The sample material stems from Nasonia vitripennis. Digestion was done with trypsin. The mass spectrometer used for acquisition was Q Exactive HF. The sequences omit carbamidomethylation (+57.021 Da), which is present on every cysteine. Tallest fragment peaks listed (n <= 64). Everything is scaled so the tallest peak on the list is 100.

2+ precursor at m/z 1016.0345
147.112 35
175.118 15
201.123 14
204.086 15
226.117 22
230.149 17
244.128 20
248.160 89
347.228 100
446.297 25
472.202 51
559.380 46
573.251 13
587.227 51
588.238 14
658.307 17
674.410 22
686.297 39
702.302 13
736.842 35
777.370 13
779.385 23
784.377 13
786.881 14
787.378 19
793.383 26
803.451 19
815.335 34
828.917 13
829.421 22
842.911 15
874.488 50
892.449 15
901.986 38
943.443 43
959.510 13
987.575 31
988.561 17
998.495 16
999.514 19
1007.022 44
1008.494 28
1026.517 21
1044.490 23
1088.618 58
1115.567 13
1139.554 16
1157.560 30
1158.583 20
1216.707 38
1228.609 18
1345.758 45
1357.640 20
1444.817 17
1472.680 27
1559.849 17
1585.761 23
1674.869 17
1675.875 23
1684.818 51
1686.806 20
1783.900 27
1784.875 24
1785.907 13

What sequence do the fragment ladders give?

Precursor neutral mass is 2030.054 Da (m/z 1016.0345, charge state 2+).

Starting from water plus a proton (19.018), the y series reads from the C-terminus:
y1 147.112: +128.094 = K
y2 248.160: +101.048 = T
y3 347.228: +99.068 = V
y4 446.297: +99.069 = V
y5 559.380: +113.083 = L/I
y6 674.410: +115.030 = D
y7 803.451: +129.041 = E
y8 874.488: +71.037 = A
y9 987.575: +113.087 = L/I
y10 1088.618: +101.043 = T
y11 1216.707: +128.089 = K
y12 1345.758: +129.051 = E
y13 1444.817: +99.059 = V
y14 1559.849: +115.032 = D
y15 1674.869: +115.020 = D
Subtract the last y ion from the whole peptide (MH+): 356.19 = a gap, not read here

b ladder as read from the N-terminus, with a proton (1.007) as the base:
b? 472.202: +471.195 = a gap, not read here
b? 587.227: +115.025 = D
b? 686.297: +99.070 = V
b? 815.335: +129.038 = E
b? 943.443: +128.108 = K
b? 1044.490: +101.047 = T
b? 1157.560: +113.070 = L/I
b? 1228.609: +71.049 = A
b? 1357.640: +129.031 = E
b? 1472.680: +115.040 = D
b? 1585.761: +113.081 = L/I
b? 1684.818: +99.057 = V
b? 1783.900: +99.082 = V
Delta (MH+ - H2O - last b): 229.15 = a gap that fits K + T (order open)

Partial sequence: <gap 356.19>DDVEKTLAEDLVVTK. Leu and Ile weigh the same, so both are written L.

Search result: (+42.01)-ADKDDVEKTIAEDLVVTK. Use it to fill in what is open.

- (+42.01)-ADK: calculated 356.170, observed 356.19
Total: 2030.042 Da calculated, 2030.054 Da from the precursor.

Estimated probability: 90%
Marked peaks: 347.228 -> y3, 248.160 -> y2, 1088.618 -> y10, 472.202 -> b4, 1684.818 -> b15, 587.227 -> b5, 874.488 -> y8, 559.380 -> y5, 1345.758 -> y12, 1007.022 -> precursor-H2O(2+), 943.443 -> b8, 686.297 -> b6, 1216.707 -> y11, 901.986 -> y16(2+), 736.842 -> b13(2+), 147.112 -> y1, 815.335 -> b7, 987.575 -> y9, 1157.560 -> b10, 1783.900 -> b16, 1472.680 -> b13, 793.383 -> b14(2+), 446.297 -> y4, 1675.875 -> y15 M+1, 1044.490 -> b9, 1585.761 -> b14, 674.410 -> y6, 829.421 -> y15-NH3(2+), 244.128 -> internal-DK, 1357.640 -> b12, 803.451 -> y7, 1228.609 -> b11, 658.307 -> a6, 1444.817 -> y13, 1674.869 -> y15, 230.149 -> y2-H2O, 1559.849 -> y14, 1139.554 -> b10-H2O, 892.449 -> b16(2+), 842.911 -> b15(2+), 201.123 -> internal-VT, 784.377 -> b14-H2O(2+), 959.510 -> y17(2+)